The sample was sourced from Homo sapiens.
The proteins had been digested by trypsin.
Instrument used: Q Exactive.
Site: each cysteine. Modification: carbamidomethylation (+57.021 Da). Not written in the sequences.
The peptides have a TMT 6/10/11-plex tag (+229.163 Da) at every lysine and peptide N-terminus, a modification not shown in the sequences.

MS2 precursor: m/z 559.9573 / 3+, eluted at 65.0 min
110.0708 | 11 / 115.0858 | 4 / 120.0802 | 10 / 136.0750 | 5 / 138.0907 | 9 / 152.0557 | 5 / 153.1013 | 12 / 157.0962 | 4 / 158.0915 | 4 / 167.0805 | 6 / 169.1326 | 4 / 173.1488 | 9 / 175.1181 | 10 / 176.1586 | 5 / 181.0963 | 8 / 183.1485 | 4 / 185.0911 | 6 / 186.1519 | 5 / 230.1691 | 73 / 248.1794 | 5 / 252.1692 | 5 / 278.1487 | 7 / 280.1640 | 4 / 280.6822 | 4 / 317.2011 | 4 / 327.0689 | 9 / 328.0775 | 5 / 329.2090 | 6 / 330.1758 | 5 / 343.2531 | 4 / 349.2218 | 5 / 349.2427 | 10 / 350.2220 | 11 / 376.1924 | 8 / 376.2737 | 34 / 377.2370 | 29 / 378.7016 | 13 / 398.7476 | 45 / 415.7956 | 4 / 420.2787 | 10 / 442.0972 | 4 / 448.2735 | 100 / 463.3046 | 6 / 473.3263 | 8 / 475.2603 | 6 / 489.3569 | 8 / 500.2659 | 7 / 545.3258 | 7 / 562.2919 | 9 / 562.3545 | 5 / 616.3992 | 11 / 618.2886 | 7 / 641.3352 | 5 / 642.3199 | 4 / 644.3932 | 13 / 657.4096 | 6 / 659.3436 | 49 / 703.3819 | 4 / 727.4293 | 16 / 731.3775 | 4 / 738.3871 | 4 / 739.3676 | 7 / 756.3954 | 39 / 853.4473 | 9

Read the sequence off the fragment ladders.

The neutral mass calculated from the precursor m/z 559.9573 and charge 3+ is 1676.850 Da.

Beginning at water plus a proton (19.018), read the y ions from the C-terminus:
y1 175.1181: +156.1003 = R
y 376.1924: +201.0743 = a gap (could be N + S, in either order)
y 475.2603: +99.0679 = V
y 562.2919: +87.0316 = S
y 659.3436: +97.0517 = P
y 756.3954: +97.0518 = P
y 853.4473: +97.0519 = P
Mass difference, last y ion to MH+: 824.41 = a gap (residues unknown)

b ions read from the N-terminal end; the starting point is a proton (1.007):
b1 377.2370: +376.2297 = F with the terminal +229.16
b2 448.2735: +71.0365 = A
b3 545.3258: +97.0523 = P
b4 644.3932: +99.0674 = V

From b 644.3932, y 853.4473 and the neutral mass: 181.02 = T(+79.97)

These steps get as far as FAPVT(+79.97)PPPSV<201.0743>R, leaving the gaps open.

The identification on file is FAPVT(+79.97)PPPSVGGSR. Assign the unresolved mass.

201.0743: GGS, 201.075 by calculation
Total: 1676.849 Da calculated, 1676.850 Da from the precursor.

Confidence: almost certain
Explained peaks: 120.0802 (immonium F) | 157.0962 (VG internal) | 158.0915 (y1-NH3) | 167.0805 (PS-H2O internal) | 175.1181 (y1) | 185.0911 (PS internal) | 230.1691 (cleaved tag) | 330.1758 (y7^2+) | 349.2427 (a1) | 376.1924 (y4) | 377.2370 (b1) | 378.7016 (y8^2+) | 420.2787 (a2) | 448.2735 (b2) | 475.2603 (y5) | 545.3258 (b3) | 562.2919 (y6) | 616.3992 (a4) | 641.3352 (y7-H2O) | 642.3199 (y7-NH3) | 644.3932 (b4) | 659.3436 (y7) | 727.4293 (b5-H3PO4) | 738.3871 (y8-H2O) | 739.3676 (y8-NH3) | 756.3954 (y8) | 853.4473 (y9)